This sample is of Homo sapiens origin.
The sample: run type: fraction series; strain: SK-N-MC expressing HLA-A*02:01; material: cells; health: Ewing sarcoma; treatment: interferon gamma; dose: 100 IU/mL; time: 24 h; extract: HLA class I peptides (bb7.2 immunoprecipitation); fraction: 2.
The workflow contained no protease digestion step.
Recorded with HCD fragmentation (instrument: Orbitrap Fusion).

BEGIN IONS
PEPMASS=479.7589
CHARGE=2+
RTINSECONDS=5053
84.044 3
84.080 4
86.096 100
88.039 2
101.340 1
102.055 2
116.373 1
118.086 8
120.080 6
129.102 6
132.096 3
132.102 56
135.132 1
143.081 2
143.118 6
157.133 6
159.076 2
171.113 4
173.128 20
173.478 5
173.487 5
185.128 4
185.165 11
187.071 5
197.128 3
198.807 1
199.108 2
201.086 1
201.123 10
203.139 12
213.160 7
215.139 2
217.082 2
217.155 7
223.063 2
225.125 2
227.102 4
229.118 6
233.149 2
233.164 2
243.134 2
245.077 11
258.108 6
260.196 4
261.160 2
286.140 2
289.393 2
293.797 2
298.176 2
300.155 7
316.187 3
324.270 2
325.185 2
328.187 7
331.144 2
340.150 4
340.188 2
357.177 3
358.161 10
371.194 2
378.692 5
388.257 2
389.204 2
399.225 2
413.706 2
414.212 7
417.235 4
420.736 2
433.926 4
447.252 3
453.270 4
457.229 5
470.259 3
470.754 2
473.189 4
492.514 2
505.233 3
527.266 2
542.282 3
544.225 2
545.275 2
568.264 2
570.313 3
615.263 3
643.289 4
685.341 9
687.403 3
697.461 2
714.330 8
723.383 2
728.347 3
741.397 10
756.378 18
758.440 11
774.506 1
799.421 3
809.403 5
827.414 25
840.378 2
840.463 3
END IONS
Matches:
1. VLDEIDAAL, 0.99
Mass error: +1.4 ppm
Intensity explained: 60%
Bond coverage: 7 of 8
Protein's organism: Homo sapiens
Residues whose order the peaks leave open: V1-L2
Peak identities: 84.04 = imm E-H2O | 86.10 = imm L/I | 88.04 = imm D | 102.06 = imm E | 132.10 = y(1) | 143.08 = int(AA) | 159.08 = int(DA-CO) | 185.13 = y(2)-H2O | 185.17 = a(2) | 187.07 = int(DA) | 201.12 = int(LD-CO) | 203.14 = y(2) | 213.16 = b(2) | 215.14 = int(EI-CO) | 217.08 = int(DE-CO) | 225.13 = int(EI-H2O) | 229.12 = int(LD) | 243.13 = int(EI) | 245.08 = int(DE) | 258.11 = int(DAA) | 300.16 = int(IDA) | 328.19 = b(3) | 340.15 = int(LDE-H2O) | 358.16 = int(LDE) | 371.19 = y(4)-H2O | 389.20 = y(4) | 457.23 = b(4) | 470.75 = p-H2O^2+ | 473.19 = int(DEID) | 570.31 = b(5) | 685.34 = b(6) | 728.35 = y(7)-H2O | 756.38 = b(7) | 799.42 = a(8) | 809.40 = b(8)-H2O | 827.41 = b(8)